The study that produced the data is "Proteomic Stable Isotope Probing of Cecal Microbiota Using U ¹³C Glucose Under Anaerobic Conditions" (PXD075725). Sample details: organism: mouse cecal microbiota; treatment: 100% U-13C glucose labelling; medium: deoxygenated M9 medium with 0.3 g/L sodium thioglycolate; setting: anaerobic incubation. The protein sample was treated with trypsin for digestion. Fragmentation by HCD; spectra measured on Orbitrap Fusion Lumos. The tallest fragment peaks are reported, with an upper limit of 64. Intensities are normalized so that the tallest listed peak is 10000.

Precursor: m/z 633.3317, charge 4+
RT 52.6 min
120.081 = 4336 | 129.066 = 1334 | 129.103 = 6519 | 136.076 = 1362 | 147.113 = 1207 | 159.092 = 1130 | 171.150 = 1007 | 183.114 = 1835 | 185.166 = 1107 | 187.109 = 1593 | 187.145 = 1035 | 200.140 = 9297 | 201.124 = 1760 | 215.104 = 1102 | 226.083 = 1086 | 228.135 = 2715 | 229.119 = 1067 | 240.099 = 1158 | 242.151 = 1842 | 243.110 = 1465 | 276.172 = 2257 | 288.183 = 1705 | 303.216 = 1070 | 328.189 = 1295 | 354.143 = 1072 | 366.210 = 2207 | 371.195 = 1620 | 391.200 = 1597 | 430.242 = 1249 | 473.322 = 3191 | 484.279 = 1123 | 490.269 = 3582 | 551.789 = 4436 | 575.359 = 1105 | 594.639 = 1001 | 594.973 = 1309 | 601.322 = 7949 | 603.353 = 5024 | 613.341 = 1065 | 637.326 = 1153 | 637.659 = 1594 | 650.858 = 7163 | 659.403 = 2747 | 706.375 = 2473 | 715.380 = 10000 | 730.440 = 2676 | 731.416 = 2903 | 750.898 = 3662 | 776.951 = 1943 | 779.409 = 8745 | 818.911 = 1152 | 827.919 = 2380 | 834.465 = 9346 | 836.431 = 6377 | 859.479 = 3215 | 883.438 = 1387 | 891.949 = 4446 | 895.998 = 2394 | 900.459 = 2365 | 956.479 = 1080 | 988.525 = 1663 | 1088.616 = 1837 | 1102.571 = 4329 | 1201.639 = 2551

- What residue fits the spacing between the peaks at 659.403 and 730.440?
  The separation is 71.037, consistent with alanine (A) at residue mass 71.037.

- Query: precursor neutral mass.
  2529.298 Da, where the mass equals 4 times (m/z − 1.00728).

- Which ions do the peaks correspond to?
  147.113 [y1 +K]; 303.216 [y2 +R]; 473.322 [y4 +GL]; 659.403 [y5 +W]; 730.440 [y6 +A]; 988.525 [y8 +EE]; 1102.571 [y9 +N]; 551.789 [y9++]; 1201.639 [y10 +V]; 601.322 [y10++]; 650.858 [y11++ +V]; 715.380 [y12++ +E]; 750.898 [y13++ +A]; 779.409 [y14++ +G]; 900.459 [y16++ +QN]; 276.172 [b2 +FK]; 391.200 [b3 +D]; 490.269 [b4 +V]; 603.353 [b5 +L]; 731.416 [b6 +Q]; 366.210 [b6++]; 859.479 [b7 +Q]; 430.242 [b7++]; 836.431 [b15++]; 129.103 [y1-H2O]; 200.140 [y3-NH3++]; 706.375 [b13-NH3++]; 827.919 [b15-NH3++]; 891.949 [b16-H2O++]; 575.359 [a5]; 129.066 [int GA]; 187.109 [int DV-CO]; 201.124 [int EV-CO]; 215.104 [int DV]; 229.119 [int EV]; 242.151 [int LQ]; 243.110 [int QN]; 328.189 [int DVL]; 120.081 [immonium F]; 159.092 [immonium W]

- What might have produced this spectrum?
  {"FKDVLQQNGAEVVNEEAWGLRK": "99%"}

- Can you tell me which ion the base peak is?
  Peak at m/z 715.380, assigned y12++: the last 12 residues (EVVNEEAWGLRK), charge 2+.

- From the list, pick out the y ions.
  y1, y2, y4, y5, y6, y8, y9, y10, y11, y12, y13, y14 and y16.